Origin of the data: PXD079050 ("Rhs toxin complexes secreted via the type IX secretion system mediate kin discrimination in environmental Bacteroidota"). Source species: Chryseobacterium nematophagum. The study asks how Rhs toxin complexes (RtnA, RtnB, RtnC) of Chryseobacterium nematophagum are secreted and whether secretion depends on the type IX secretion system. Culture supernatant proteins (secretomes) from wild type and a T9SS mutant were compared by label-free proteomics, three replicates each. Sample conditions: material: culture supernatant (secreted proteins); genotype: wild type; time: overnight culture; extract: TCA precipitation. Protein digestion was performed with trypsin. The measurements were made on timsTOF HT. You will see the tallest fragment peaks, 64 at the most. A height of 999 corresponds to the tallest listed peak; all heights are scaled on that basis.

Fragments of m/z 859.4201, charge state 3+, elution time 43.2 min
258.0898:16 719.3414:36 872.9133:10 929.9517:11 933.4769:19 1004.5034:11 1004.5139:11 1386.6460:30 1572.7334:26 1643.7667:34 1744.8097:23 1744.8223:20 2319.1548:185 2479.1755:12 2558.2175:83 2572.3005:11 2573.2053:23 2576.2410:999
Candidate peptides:
* PC[Carbamidomethyl]PSGFRVPTSAEWATLNTNNTR: probable, 90%
Modified residues: carbamidomethylation on C2; Calculated monoisotopic mass: 2575.2238 Da; Precursor mass error: +5.7 ppm; Intensity explained: 90%; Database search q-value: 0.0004; Protein: Fibrobacter succinogenes major paralogous domain-containing protein (D1632_03365, A0A3M7LE72); Protein's organism: Chryseobacterium nematophagum; Precursor neutral mass: 2575.238 Da; Peptide ends: one end was not made by the enzyme; Residues whose order the peaks leave open: P3-E13, N18-R23
Annotated peaks:
719.3414 y6
933.4769 y8
1004.5139 y9
2319.1548 y21
2479.1755 y22
258.0898 b2
1386.6460 b13
1572.7334 b14
1643.7667 b15
1744.8097 b16
872.9133 b16++
2576.2410 precursor